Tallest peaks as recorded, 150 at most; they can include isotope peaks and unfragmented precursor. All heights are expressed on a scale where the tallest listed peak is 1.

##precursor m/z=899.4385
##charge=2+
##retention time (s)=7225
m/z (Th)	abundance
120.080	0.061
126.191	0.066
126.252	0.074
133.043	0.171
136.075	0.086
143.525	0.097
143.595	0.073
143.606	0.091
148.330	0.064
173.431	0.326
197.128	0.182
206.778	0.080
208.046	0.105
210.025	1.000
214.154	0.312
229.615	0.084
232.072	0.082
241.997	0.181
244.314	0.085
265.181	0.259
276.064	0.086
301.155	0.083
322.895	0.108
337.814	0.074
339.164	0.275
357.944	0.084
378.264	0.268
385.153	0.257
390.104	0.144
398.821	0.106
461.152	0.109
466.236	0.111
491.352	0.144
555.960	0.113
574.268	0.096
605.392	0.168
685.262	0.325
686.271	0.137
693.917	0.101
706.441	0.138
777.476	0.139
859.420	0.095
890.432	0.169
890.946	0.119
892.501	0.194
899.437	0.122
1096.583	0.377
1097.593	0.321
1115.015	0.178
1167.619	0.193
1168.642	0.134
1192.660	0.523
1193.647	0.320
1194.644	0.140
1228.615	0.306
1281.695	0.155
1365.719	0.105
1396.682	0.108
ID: QLC[+57.0215]DNAGFDATNILNK[+4.0251] 99%
Modified residues: carbamidomethylation on C3 and a SILAC label on K16 | Monoisotopic mass: 1796.8665 Da | Precursor mass error: -2.3 ppm | Share of listed intensity explained: 41% | Protein match: T-complex protein 1 subunit eta (CCT7, Q99832) | Protein positions: 448-463 | Taxon: Homo sapiens | Stretches of unproven order: Q1-C3, G7-F8, N15-K16
Ion assignments: 120.08: imm. F, 133.04: imm. C(cam), 214.15: a2, 265.18: y2, 378.26: y3, 385.15: b3-NH3, 390.10: int(C[+57.0215]DN), 491.35: y4, 605.39: y5, 685.26: b6-NH3, 686.27: b6-NH3 iso1, 706.44: y6, 777.48: y7, 890.43: parent-H2O^2, 892.50: y8, 899.44: parent^2, 1096.58: y10, 1097.59: y10 iso1, 1167.62: y11, 1281.70: y12, 1396.68: y13

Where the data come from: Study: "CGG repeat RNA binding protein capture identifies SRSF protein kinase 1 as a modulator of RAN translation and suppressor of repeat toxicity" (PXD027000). Species sampled: Homo sapiens. The digestion used trypsin. Which instrument and fragmentation? Orbitrap Fusion and HCD.